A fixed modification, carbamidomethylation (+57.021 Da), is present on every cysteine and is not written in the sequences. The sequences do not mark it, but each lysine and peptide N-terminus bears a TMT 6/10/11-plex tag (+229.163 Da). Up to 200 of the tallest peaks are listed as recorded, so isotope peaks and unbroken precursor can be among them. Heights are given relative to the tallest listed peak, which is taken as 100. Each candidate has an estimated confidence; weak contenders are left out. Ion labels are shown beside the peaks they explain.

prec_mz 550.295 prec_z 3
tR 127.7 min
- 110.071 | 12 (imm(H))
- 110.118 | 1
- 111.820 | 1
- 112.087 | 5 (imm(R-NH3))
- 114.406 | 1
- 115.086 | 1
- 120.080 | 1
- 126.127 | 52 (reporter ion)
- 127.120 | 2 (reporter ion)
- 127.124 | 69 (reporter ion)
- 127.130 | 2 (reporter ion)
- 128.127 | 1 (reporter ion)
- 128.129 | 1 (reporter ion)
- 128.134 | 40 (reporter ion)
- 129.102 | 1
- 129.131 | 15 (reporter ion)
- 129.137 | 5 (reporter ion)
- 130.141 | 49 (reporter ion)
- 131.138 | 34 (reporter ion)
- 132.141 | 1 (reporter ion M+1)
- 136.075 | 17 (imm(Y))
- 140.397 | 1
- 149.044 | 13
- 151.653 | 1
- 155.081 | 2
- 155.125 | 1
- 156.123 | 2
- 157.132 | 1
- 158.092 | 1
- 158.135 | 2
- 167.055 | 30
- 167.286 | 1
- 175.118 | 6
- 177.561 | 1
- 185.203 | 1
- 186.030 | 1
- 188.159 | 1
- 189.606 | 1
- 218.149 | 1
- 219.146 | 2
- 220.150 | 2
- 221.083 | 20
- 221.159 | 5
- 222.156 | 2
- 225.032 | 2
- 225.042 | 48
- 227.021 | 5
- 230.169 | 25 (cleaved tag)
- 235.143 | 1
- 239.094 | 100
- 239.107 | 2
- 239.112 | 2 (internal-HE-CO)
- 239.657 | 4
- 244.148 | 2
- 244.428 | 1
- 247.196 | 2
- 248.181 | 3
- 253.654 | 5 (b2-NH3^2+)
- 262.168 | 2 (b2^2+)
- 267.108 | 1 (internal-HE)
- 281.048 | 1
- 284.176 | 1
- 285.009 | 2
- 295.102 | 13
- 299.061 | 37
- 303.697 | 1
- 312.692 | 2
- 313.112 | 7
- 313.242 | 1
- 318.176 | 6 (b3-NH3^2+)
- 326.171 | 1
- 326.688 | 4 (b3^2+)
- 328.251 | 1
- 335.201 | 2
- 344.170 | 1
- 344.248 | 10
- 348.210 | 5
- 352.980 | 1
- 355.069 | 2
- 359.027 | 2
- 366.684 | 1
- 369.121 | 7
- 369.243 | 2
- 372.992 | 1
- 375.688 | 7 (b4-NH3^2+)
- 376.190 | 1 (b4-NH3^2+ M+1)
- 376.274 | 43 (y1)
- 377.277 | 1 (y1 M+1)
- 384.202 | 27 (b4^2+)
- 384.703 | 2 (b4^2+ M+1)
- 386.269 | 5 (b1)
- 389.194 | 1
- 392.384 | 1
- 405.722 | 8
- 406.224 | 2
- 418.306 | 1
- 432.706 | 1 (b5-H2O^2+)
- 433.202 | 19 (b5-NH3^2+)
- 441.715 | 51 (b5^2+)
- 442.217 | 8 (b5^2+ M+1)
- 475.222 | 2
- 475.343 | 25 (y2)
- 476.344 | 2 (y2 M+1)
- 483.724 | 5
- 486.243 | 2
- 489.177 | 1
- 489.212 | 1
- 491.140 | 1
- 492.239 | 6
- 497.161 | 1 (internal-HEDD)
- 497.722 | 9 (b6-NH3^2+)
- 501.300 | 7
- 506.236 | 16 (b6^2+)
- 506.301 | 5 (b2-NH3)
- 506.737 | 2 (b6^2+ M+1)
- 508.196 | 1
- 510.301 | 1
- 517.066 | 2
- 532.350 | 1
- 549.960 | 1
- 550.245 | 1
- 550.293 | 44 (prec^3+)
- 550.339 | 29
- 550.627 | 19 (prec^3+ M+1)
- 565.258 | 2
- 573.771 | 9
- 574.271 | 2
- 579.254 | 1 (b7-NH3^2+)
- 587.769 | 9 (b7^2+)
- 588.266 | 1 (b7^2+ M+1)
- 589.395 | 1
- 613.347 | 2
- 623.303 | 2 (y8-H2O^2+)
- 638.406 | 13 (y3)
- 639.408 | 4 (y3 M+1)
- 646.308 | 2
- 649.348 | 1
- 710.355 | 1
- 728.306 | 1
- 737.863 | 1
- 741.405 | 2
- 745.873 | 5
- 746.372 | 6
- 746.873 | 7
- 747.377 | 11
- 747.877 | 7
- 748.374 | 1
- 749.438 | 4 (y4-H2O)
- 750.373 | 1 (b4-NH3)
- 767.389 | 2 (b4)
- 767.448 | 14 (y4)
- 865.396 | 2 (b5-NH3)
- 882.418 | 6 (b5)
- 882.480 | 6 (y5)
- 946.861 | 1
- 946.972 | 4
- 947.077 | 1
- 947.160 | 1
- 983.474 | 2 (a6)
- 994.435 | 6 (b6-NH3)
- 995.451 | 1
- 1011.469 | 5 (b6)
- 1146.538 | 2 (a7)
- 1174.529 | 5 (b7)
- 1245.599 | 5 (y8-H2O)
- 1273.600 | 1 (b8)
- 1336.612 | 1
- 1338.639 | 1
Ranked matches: {"RHEDDEYVK": "99%"}
PTMs: only the fixed ones
Formula: C66[13C]8H115N17[15N]2O23
Theoretical neutral mass: 1647.8622 Da
Bonds covered: 8 of 8
Protein match: Transmembrane protein (CHLRE_08g358850v5, A0A2K3DGD1)
Protein positions: 297-305
Taxon: Chlamydomonas reinhardtii
Precursor neutral mass: 1647.863 Da

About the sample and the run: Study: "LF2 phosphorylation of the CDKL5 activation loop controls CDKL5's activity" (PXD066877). Sample source (organism): Chlamydomonas reinhardtii. Recorded for this sample: method: TMT 6-plex, Q Exactive Plus. Enzyme used for proteolysis: trypsin. Fragmentation: HCD.